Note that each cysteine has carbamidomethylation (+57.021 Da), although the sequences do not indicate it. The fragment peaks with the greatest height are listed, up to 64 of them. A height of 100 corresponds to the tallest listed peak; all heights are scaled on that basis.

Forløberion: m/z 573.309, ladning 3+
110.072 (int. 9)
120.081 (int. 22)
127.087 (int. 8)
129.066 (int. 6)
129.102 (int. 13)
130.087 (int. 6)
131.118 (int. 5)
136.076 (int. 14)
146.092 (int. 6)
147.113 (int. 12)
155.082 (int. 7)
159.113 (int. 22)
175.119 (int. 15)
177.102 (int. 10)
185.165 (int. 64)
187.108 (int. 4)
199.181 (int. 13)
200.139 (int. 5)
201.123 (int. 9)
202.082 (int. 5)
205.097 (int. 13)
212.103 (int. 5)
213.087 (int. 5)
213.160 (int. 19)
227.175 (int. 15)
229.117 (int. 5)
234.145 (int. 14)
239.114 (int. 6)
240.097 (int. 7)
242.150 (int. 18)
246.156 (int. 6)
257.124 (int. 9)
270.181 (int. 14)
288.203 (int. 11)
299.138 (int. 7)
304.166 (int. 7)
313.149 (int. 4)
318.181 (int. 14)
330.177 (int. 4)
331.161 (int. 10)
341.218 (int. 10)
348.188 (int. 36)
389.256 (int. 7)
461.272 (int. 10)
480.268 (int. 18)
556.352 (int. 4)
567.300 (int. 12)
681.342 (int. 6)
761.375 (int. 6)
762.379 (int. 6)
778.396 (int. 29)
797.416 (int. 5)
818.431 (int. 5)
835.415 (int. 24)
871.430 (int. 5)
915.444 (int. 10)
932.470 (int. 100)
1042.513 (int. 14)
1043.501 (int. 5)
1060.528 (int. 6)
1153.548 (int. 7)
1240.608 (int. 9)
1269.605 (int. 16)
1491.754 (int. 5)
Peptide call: LVGFLQQPGPNSPHAR
Assignment confidence: firm
Competing matches: none found
PTMs: none | Share of listed intensity explained: 59% | Stretches of unproven order: L1-V2, F4-Q6, P13-H14
What each peak is: y1 at 175.119, y2 at 246.156, y4 at 480.268, y5 at 567.300, y6 at 681.342, y7 at 778.396, y8 at 835.415, y9 at 932.470, y10 at 1060.528, b2 at 213.160, b3 at 270.181, y7-NH3 at 761.375, y9-NH3 at 915.444, y10-H2O at 1042.513, y10-NH3 at 1043.501, a2 at 185.165, int(PG-CO) at 127.087, int(PG) at 155.082, int(GF-CO) at 177.102, int(NS) at 202.082, int(GF) at 205.097, int(PN) at 212.103, int(LQ) at 242.150, int(QQ) at 257.124, int(VGF) at 304.166, int(GFL) at 318.181, immonium H at 110.072, immonium F at 120.081

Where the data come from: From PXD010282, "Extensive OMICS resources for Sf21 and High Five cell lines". The study's record names Spodoptera frugiperda and Trichoplusia ni. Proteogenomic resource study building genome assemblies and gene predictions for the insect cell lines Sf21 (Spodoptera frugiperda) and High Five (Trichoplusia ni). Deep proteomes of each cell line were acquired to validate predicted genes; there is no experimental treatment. Experimental condition: strain: Sf21; material: cells; extract: tryptic peptides, high pH reversed-phase prefractionated; method: MaxQuant Andromeda peak list, HCD FTMS. Enzymatic digestion was performed using trypsin. Where isotope peaks gave a fragment's charge, it was converted to its singly charged m/z.